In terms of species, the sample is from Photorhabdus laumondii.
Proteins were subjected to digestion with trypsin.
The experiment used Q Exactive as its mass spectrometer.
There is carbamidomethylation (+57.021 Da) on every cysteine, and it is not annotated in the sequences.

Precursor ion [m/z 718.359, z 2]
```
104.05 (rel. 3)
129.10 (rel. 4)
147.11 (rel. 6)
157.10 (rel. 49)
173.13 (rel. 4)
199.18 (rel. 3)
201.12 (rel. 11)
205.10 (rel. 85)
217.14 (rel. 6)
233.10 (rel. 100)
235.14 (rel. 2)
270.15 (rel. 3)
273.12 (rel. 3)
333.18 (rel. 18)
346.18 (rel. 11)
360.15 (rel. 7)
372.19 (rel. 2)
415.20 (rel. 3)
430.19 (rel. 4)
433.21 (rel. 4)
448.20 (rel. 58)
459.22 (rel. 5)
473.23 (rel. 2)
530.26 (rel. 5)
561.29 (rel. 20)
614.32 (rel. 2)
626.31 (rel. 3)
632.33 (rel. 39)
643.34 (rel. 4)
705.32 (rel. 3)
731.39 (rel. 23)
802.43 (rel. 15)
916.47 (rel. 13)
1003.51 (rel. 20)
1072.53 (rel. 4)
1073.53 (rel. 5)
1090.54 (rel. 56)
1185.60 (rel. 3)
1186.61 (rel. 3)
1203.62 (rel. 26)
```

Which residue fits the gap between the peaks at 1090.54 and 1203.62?
Taking the difference yields 113.08, in agreement with leucine or isoleucine (L/I), residue mass 113.08.

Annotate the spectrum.
m/z 147.11: y(1) +K
m/z 333.18: y(3) +GE
m/z 448.20: y(4) +N(deam)
m/z 561.29: y(5) +I
m/z 632.33: y(6) +A
m/z 731.39: y(7) +V
m/z 802.43: y(8) +A
m/z 916.47: y(9) +N
m/z 1003.51: y(10) +S
m/z 1090.54: y(11) +S
m/z 1203.62: y(12) +I
m/z 233.10: b(2) +TM
m/z 346.18: b(3) +I
m/z 433.21: b(4) +S
m/z 705.32: b(7) +SNA
m/z 129.10: y(1)-H2O
m/z 430.19: y(4)-H2O
m/z 614.32: y(6)-H2O
m/z 1072.53: y(11)-H2O
m/z 415.20: b(4)-H2O
m/z 205.10: a(2)
m/z 173.13: internal IS-CO
m/z 201.12: internal IS
m/z 273.12: internal SNA
m/z 360.15: internal SSNA
m/z 372.19: internal SNAV
m/z 104.05: imm(M)
m/z 1073.53: y(11)-H2O 13C

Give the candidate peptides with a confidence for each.
TMISSNAVAIN(deam)GEK (almost certain)

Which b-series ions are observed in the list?
b2, b3, b4 and b7.

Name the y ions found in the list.
y1, y3, y4, y5, y6, y7, y8, y9, y10, y11 and y12.

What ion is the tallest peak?
m/z 233.10 corresponds to b(2), i.e. the first 2 residues (TM), charge 1+.

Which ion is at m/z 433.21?
m/z 433.21, ion b(4), the first 4 residues (TMIS), charge 1+.